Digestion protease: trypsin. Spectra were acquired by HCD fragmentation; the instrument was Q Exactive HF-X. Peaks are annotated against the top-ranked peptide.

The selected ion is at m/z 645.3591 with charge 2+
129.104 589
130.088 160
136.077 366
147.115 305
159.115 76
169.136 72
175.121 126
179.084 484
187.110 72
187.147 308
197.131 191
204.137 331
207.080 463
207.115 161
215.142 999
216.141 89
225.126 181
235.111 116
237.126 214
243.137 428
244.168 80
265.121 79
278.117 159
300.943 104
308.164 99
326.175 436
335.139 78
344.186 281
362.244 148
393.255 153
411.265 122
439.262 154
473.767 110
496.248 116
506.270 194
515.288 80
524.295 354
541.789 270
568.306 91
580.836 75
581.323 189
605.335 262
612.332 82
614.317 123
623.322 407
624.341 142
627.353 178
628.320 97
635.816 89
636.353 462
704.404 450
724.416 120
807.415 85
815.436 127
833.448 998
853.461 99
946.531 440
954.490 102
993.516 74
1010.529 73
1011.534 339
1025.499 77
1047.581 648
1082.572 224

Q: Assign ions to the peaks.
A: y1+ 147.115, y3+ 362.244, y5+ 605.335, y6+ 704.404, y7+ 833.448, y8+ 946.531, y8++ 473.767, y9+ 1047.581, y9++ 524.295, y10++ 580.836, b2+ 243.137, b3+ 344.186, y1-H2O+ 129.104, y1-NH3+ 130.088, y7-H2O+ 815.436, y9-H2O++ 515.288, b2-H2O+ 225.126, b3-H2O+ 326.175, b4-H2O+ 439.262, b5-H2O+ 568.306, a2+ 215.142, prec-H2O++ 636.353

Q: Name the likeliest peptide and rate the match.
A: ELTIEVNESKK, 99%

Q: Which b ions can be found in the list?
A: b2 and b3.

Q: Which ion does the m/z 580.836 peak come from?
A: The identity of the m/z 580.836 peak is y10++: the last 10 residues (LTIEVNESKK), charge 2+.

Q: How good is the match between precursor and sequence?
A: +12.6 ppm, based on a calculated m/z of 645.3510.